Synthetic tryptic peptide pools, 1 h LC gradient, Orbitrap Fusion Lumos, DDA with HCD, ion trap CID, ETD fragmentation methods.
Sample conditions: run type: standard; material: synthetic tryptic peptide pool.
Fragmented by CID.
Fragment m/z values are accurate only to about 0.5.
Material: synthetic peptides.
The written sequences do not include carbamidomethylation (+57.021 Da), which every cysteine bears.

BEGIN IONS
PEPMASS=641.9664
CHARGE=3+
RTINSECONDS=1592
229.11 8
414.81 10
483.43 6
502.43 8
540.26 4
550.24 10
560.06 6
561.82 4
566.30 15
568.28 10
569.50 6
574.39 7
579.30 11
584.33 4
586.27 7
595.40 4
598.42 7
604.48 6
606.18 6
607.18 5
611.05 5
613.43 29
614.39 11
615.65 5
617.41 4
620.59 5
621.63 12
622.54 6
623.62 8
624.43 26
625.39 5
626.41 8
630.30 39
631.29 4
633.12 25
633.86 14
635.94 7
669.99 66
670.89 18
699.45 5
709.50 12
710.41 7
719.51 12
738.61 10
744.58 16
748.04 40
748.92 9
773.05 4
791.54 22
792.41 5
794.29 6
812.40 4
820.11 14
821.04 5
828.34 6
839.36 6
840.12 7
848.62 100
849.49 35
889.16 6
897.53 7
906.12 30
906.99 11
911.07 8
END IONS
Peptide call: LDGGSGVIMEHPGEESPGR (very high, 99%)
Precursor error: -1.0 ppm | Intensity explained: 46% | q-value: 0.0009 | Specificity: one end was not made by the enzyme | Stretches of unproven order: M9-E10, P12-R19
Annotation: 229.11 -> b2, 414.81 -> y8++, 483.43 -> y9++, 566.30 -> y17+++, 568.28 -> b7-H2O, 586.27 -> b7, 613.43 -> y11++, 669.99 -> y12++, 699.45 -> b8, 719.51 -> y13++, 748.04 -> y14++, 791.54 -> y15++, 812.40 -> b9-H2O, 820.11 -> y16++, 828.34 -> y8, 848.62 -> y17++, 906.12 -> y18++